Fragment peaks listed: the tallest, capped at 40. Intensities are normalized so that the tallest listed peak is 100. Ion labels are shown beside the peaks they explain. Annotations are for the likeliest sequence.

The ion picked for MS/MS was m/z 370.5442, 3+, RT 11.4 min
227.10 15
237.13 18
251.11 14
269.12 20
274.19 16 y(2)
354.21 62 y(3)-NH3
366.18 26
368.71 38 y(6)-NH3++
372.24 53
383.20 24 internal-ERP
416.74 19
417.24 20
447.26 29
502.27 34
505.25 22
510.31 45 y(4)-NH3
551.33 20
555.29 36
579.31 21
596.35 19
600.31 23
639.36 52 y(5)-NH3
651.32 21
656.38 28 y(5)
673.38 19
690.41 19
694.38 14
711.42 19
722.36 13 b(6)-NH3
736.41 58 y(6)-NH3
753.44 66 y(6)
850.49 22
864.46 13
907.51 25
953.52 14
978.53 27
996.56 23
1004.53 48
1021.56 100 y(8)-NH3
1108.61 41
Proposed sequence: AERPERPVR
Match confidence: fairly confident, 90%
Modifications: none; Molecular formula: C46H80N18O14; Monoisotopic mass: 1108.6101 Da; Mass error: +0.6 ppm; Share of listed intensity explained: 42%; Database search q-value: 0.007; Observed mass: 1108.611 Da; Order taken from the database: A1-R3, E5-P7, V8-R9

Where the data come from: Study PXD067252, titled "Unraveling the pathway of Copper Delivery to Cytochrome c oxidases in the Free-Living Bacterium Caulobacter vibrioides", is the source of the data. Material from Caulobacter vibrioides NA1000 was analysed. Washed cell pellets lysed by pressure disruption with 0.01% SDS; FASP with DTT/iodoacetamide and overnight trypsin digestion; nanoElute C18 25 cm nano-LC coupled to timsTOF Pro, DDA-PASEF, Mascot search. Sample conditions: strain: NA1000; material: whole cells. Peptides were generated by digestion with trypsin. Mass spectrometer: timsTOF Pro.